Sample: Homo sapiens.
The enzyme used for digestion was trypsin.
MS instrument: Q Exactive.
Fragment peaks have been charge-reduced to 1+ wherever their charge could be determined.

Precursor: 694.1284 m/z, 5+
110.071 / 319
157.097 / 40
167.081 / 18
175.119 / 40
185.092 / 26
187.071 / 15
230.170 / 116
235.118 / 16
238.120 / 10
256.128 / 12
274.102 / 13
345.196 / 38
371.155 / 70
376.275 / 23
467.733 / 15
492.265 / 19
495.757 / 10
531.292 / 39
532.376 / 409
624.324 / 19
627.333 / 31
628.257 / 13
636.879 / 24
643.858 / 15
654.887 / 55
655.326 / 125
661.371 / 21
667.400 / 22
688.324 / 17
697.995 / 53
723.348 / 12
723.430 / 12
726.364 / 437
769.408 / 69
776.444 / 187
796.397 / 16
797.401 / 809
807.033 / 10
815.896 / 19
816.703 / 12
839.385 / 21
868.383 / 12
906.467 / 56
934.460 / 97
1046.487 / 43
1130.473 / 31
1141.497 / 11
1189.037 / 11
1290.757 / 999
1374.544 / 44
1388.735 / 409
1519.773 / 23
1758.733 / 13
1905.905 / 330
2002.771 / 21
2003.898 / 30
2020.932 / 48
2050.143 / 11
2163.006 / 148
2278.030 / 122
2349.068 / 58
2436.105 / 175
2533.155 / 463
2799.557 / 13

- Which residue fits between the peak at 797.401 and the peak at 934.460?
  The spacing of 137.059 matches histidine (H), whose residue mass is 137.059.

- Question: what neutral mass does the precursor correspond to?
  Mass (neutral) 3465.606 Da, computed as (m/z − 1.00728) × 5.

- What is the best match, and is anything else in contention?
  [TMT6plex]-DFYAAHPSADAAN[Deamidated]GSNEDRGEVADEDK[TMT6plex]R
Conf.: 95%

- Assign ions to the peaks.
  {"175.119": "y_1 +R", "532.376": "y_2 +K[TMT6plex]", "776.444": "y_4 +ED", "531.292": "y_7++ +VAD", "624.324": "y_9++ +GE", "1905.905": "y_15", "2020.932": "y_16 +N[Deamidated]", "1046.487": "y_17++ +A", "697.995": "y_17+++", "2163.006": "y_18 +A", "2278.030": "y_19 +D", "2349.068": "y_20 +A", "2436.105": "y_21 +S", "2533.155": "y_22 +P", "345.196": "b_1 +[TMT6plex]-D", "492.265": "b_2 +F", "655.326": "b_3 +Y", "726.364": "b_4 +A", "797.401": "b_5 +A", "934.460": "b_6 +H", "467.733": "b_6++", "688.324": "b_11++", "815.896": "y_12-NH3++", "2003.898": "y_16-NH3", "627.333": "a_3", "769.408": "a_5", "906.467": "a_6", "157.097": "int. PS-CO", "167.081": "int. PS-H2O", "185.092": "int. PS", "187.071": "int. AD", "235.118": "int. HP", "238.120": "int. PSA-H2O", "256.128": "int. PSA", "274.102": "int. SAD", "371.155": "int. PSAD", "110.071": "H immonium", "230.170": "intact tag"}

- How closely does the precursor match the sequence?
  The calculated m/z equals 694.1288; accordingly, the error equals -0.5 ppm.